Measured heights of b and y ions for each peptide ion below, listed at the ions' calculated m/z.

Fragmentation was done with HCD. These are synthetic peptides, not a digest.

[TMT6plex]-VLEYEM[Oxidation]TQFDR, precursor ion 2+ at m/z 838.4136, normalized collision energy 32
175.12 1.000 "y1"
290.15 0.040 "y2"
329.24 0.960 "b1"
437.21 0.060 "y3"
442.32 0.420 "b2"
565.27 0.210 "y4"
571.37 0.650 "b3"
666.32 0.100 "y5"
674.30 0.200 "y10(2+)"
734.43 0.290 "b4"
813.36 0.050 "y6"
863.47 0.570 "b5"
942.40 0.020 "y7"
1010.51 0.080 "b6"
1105.46 0.070 "y8"
1111.55 0.040 "b7"
1234.50 0.060 "y9"
1347.59 0.140 "y10"

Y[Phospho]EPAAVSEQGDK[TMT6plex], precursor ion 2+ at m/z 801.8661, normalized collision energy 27
373.08 0.080 "b2"
376.28 0.060 "y1"
470.13 0.040 "b3"
491.30 0.030 "y2"
541.17 0.120 "b4"
548.32 0.120 "y3"
612.21 0.160 "b5"
615.83 1.000 "y10(2+)"
676.38 0.070 "y4"
680.35 0.010 "y11(2+)"
711.27 0.180 "b6"
798.31 0.020 "b7"
805.43 0.070 "y5"
892.46 0.480 "y6"
927.35 0.020 "b8"
991.53 0.180 "y7"
1055.41 0.010 "b9"
1062.56 0.140 "y8"
1133.60 0.010 "y9"
1230.65 0.040 "y10"

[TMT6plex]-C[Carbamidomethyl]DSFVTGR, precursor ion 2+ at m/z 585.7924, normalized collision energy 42
175.12 0.940 "y1"
232.14 0.160 "y2"
333.19 0.150 "y3"
390.20 0.170 "b1"
432.26 0.090 "y4"
505.23 0.630 "b2"
579.32 0.120 "y5"
592.26 0.820 "b3"
666.36 0.930 "y6"
739.33 1.000 "b4"
781.38 0.200 "y7"
838.40 0.280 "b5"
939.44 0.060 "b6"

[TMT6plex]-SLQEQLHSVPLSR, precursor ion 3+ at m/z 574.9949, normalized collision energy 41
175.12 0.390 "y1"
262.15 0.080 "y2"
317.20 0.300 "b1"
375.24 0.030 "y3"
398.23 0.110 "y7(2+)"
430.29 0.560 "b2"
472.29 0.740 "y4"
533.30 0.080 "b7(2+)"
558.34 0.750 "b3"
571.36 0.280 "y5"
576.81 0.080 "b8(2+)"
626.35 0.060 "b9(2+)"
658.39 1.000 "y6"
687.39 0.760 "b4"
795.45 0.510 "y7"
815.45 0.880 "b5"
908.53 0.120 "y8"
928.53 0.290 "b6"
1036.59 0.050 "y9"
1165.63 0.030 "y10"

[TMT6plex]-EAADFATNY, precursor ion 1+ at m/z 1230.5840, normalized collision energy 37
359.21 0.270 "b1"
430.25 0.230 "b2"
501.29 0.140 "b3"
616.31 1.000 "b4"
763.38 0.230 "b5"
834.42 0.130 "b6"
935.47 0.030 "b7"
1049.51 0.020 "b8"

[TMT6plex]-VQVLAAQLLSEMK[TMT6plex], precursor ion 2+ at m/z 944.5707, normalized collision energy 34
329.24 0.890 "b1"
376.28 0.620 "y1"
457.30 1.000 "b2"
507.32 0.620 "y2"
556.37 0.910 "b3"
636.36 0.270 "y3"
669.45 0.890 "b4"
723.39 0.660 "y4"
740.49 0.700 "b5"
780.46 0.020 "y12(2+)"
811.52 0.470 "b6"
836.47 0.450 "y5"
939.58 0.510 "b7"
949.56 0.370 "y6"
1052.67 0.340 "b8"
1077.62 0.280 "y7"
1148.65 0.420 "y8"
1165.75 0.240 "b9"
1219.69 0.500 "y9"
1252.78 0.090 "b10"
1332.78 0.370 "y10"
1381.83 0.080 "b11"
1431.84 0.140 "y11"
1512.87 0.040 "b12"
1559.90 0.190 "y12"

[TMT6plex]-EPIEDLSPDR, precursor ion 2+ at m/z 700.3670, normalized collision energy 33
175.12 0.560 "y1"
359.21 0.900 "b1"
387.20 0.080 "y3"
456.27 0.040 "b2"
474.23 0.070 "y4"
521.26 0.040 "y9(2+)"
569.35 0.070 "b3"
587.31 0.940 "y5"
698.39 0.140 "b4"
702.34 0.140 "y6"
813.42 0.830 "b5"
831.38 0.070 "y7"
926.50 0.130 "b6"
944.47 0.040 "y8"
1013.54 0.270 "b7"
1041.52 1.000 "y9"
1225.61 0.240 "b9"

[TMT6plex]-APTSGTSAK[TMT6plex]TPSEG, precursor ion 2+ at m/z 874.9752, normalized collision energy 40
292.11 0.030 "y3"
301.21 1.000 "b1"
389.17 0.150 "y4"
398.26 0.050 "b2"
490.21 0.060 "y5"
499.31 0.060 "b3"
586.34 0.060 "b4"
630.37 0.250 "b9(2+)"
643.36 0.050 "b5"
680.90 0.120 "b10(2+)"
744.41 0.090 "b6"
831.44 0.100 "b7"
847.47 0.100 "y6"
902.48 0.120 "b8"
918.51 0.040 "y7"
1005.54 0.070 "y8"
1106.59 0.030 "y9"
1163.61 0.050 "y10"
1250.64 0.060 "y11"
1448.74 0.120 "y13"

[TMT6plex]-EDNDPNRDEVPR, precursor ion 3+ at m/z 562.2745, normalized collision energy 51
175.12 1.000 "y1"
272.17 0.720 "y2"
359.21 0.350 "b1"
371.24 0.360 "y3"
386.21 0.150 "y6(2+)"
443.23 0.050 "y7(2+)"
474.24 0.950 "b2"
491.76 0.260 "y8(2+)"
500.28 0.480 "y4"
588.28 0.390 "b3"
593.27 0.040 "b8(2+)"
606.29 0.030 "y10(2+)"
615.31 0.240 "y5"
657.79 0.010 "b9(2+)"
703.31 0.770 "b4"
914.41 0.010 "b6"

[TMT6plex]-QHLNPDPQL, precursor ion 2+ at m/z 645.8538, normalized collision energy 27
260.16 0.050 "y2"
357.21 1.000 "y3"
361.71 0.170 "b4(2+)"
410.24 0.020 "b5(2+)"
467.75 0.430 "b6(2+)"
472.24 0.030 "y4"
495.29 0.100 "b2"
516.28 0.090 "b7(2+)"
569.29 0.250 "y5"
580.31 0.410 "b8(2+)"
608.37 0.170 "b3"
683.34 0.060 "y6"
722.41 0.530 "b4"
819.47 0.020 "b5"
934.49 0.860 "b6"

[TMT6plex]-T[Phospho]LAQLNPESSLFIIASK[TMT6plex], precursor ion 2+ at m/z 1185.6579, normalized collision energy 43
376.28 0.640 "y1"
411.18 0.430 "b1"
463.31 0.840 "y2"
524.27 0.140 "b2"
534.34 1.000 "y3"
595.31 0.240 "b3"
647.43 0.800 "y4"
723.36 0.280 "b4"
760.51 0.340 "y5"
836.45 0.120 "b5"
907.58 0.280 "y6"
950.49 0.310 "b6"
1020.67 0.070 "y7"
1107.70 0.060 "y8"
1194.73 0.100 "y9"
1420.82 0.170 "y11"
1534.87 0.050 "y12"